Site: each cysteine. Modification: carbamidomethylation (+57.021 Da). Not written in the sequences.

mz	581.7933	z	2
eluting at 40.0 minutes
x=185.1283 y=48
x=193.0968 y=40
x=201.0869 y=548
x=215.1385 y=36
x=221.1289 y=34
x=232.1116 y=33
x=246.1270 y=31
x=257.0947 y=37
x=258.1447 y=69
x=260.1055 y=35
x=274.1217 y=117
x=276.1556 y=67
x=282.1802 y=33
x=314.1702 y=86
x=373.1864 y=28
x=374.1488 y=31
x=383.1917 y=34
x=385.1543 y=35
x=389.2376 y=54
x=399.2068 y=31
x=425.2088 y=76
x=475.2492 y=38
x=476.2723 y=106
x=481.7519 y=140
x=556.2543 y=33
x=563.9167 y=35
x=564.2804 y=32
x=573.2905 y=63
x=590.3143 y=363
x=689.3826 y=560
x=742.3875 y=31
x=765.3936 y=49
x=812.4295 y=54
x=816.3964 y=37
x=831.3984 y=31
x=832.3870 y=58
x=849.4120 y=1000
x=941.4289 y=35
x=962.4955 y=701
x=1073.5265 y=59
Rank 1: AELCVNSLEK (0.99)
Mods: only the fixed ones | Elemental formula: C48H83N13O18S | Mass error: +1.8 ppm | Explained intensity: 86% | Bonds covered: 7 of 9 | Stretches of unproven order: A1-E2, E9-K10
Fragment annotation: 201.0869 b2; 232.1116 internal CV-CO; 246.1270 internal LC-CO; 258.1447 y2-H2O; 260.1055 internal CV; 274.1217 internal LC; 276.1556 y2; 314.1702 b3; 374.1488 internal CVN; 389.2376 y3; 425.2088 y7²⁺; 476.2723 y4; 481.7519 y8²⁺; 573.2905 y5-NH3; 590.3143 y5; 689.3826 y6; 831.3984 y7-H2O; 832.3870 y7-NH3; 849.4120 y7; 962.4955 y8; 1073.5265 y9-H2O

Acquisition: Organism of origin: Homo sapiens. The sample: material: exosomes (extracellular vesicles) from AML blasts; clinical group: acute myeloid leukemia; method: LC-MS/MS, Q Exactive. These are HCD spectra.